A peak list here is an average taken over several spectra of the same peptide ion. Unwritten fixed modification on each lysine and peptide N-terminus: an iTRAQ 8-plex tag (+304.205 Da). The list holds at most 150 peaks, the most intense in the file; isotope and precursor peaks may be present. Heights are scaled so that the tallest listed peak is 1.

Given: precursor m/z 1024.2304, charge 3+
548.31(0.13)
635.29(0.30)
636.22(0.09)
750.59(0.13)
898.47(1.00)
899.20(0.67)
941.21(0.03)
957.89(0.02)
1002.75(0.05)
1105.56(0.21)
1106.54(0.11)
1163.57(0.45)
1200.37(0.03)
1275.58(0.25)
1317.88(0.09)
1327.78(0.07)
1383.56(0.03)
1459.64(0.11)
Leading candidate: YKELQDIIAILGLDELSEEDR, highly likely, 90%
Elemental formula: C122[13C]14H224N32[15N]2O45 | Calculated monoisotopic mass: 3069.6695 Da | Intensity explained: 61% | Backbone bonds with an ion: 5 of 20 | Protein match: ATP synthase subunit beta, chloroplastic (atpB, P19366) | Residues: 398-418 | Protein's organism: Arabidopsis thaliana
Assigned peaks:
  548.31 y4
  635.29 y5
  636.22 y5 M+1
  898.47 b10++
  1105.56 y9
  1106.54 y9 M+1
  1275.58 y11
  1317.88 b18-H2O++
  1459.64 y13

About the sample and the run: Organism of origin: Arabidopsis thaliana. Fragmentation technique: CID. Fragment m/z values are accurate only to about 0.5.